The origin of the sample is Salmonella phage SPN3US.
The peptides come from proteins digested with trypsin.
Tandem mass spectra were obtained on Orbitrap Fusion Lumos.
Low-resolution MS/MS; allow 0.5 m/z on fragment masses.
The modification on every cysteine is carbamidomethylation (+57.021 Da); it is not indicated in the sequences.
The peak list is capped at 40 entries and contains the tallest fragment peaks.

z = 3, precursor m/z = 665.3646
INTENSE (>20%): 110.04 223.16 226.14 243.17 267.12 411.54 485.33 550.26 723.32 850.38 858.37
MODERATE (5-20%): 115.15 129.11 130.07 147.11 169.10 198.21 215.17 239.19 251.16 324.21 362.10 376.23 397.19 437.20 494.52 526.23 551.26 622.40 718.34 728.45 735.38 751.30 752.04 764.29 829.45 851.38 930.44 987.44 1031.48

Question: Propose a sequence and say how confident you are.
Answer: HEGIIPALESSHALAHALK
Estimated confidence: secure, 99%

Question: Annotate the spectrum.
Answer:
Imm-H 110.04
y7 or y14++ 723.32
b2 267.12
b5 550.26
y2-NH3 243.17
b15++ 764.29
a2 239.19
b14++ 728.45
y1 147.11
b4 437.20
b7 718.34
y1-H2O 129.11
b3 or b6++ 324.21

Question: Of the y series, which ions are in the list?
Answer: y1.